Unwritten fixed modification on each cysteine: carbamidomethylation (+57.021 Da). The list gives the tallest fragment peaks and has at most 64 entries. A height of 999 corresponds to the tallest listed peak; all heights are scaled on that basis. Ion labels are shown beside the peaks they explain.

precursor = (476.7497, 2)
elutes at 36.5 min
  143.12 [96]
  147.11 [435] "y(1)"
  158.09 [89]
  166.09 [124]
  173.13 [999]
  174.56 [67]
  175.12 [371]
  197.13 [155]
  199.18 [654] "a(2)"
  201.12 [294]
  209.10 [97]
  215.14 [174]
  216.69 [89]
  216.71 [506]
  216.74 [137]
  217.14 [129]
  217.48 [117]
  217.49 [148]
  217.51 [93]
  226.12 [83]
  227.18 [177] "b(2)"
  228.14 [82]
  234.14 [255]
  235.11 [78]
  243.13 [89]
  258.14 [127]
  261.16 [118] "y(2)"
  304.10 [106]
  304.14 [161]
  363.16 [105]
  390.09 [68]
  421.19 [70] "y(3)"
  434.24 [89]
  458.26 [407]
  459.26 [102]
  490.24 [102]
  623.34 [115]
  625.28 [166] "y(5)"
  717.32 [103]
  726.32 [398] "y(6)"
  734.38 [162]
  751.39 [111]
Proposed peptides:
- LLTFGCNK - 98%
Molecular formula: C42H69N11O12S
Theoretical neutral mass: 951.4848 Da
Precursor mass error: +0.1 ppm
Matched intensity: 25%
Source protein: Serine/threonine-protein kinase Nek9 (NEK9, F1MM88)
Position in protein: 630-637
Precursor neutral mass: 951.485 Da
Residues whose order the peaks leave open: F4-G5

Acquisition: Material from Bos taurus was analysed. Sample details: material: anterior pituitary; time: 21 weeks of age. The protease used was trypsin. The measurements used Q Exactive HF as the mass spectrometer and HCD for fragmentation.